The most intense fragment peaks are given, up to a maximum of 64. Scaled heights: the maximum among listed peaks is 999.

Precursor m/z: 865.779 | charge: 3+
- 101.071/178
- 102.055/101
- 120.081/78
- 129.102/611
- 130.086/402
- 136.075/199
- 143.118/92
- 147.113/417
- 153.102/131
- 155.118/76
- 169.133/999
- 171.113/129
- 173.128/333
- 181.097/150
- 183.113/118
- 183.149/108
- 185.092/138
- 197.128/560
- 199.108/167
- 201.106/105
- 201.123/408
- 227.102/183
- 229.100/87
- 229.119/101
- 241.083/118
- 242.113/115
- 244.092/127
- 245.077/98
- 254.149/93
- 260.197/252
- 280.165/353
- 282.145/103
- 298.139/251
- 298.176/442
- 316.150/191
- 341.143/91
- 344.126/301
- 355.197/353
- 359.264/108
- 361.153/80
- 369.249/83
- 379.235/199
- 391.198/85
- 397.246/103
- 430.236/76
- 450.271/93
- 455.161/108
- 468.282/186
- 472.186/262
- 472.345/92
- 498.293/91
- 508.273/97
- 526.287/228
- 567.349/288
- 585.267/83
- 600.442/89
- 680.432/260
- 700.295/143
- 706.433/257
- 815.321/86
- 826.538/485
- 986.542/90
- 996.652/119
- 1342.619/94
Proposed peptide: PVTVEPMDQLDDEEGLPEKLVIK via the M+1 peak
Match confidence: fair, 75%
Competing matches: PVTVEPMDQ[Deamidated]LDDEEGLPEKLVIK - speculative, 15%
From protein: Non-POU domain-containing octamer-binding protein (NONO, Q15233) | Organism: Homo sapiens | Observed mass: 2594.315 Da (M+1 peak)
What each peak is (top candidate):
- Q immonium, 101.07
- E immonium, 102.06
- y_1-H2O, 129.10
- y_1-NH3, 130.09
- y_1, 147.11
- a_2, 169.13
- b_2, 197.13
- y_2, 260.20
- b_3-H2O, 280.17
- b_3, 298.18
- internal-PMD, 344.13
- internal-PEK, 355.20
- y_3, 359.26
- a_4, 369.25
- b_4-H2O, 379.24
- b_4, 397.25
- internal-LPEK, 468.28
- internal-PMDQ, 472.19
- y_4, 472.35
- a_5, 498.29
- b_5-H2O, 508.27
- b_5, 526.29
- internal-PEKLV, 567.35
- internal-PMDQL, 585.27
- y_5, 600.44
- internal-PEKLVI, 680.43
- internal-PMDQLD, 700.30
- y_7, 826.54
- y_9, 996.65

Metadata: The sample is from Homo sapiens. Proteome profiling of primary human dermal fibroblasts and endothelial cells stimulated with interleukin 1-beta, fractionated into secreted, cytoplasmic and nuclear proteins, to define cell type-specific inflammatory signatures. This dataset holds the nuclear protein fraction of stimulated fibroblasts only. Experimental condition: material: fibroblast cells; treatment: interleukin 1-beta; extract: nuclear protein fraction; method: data-dependent LC-MS/MS, Q Exactive, label-free. The protein sample was treated with trypsin for digestion. MS2 fragmentation method: HCD.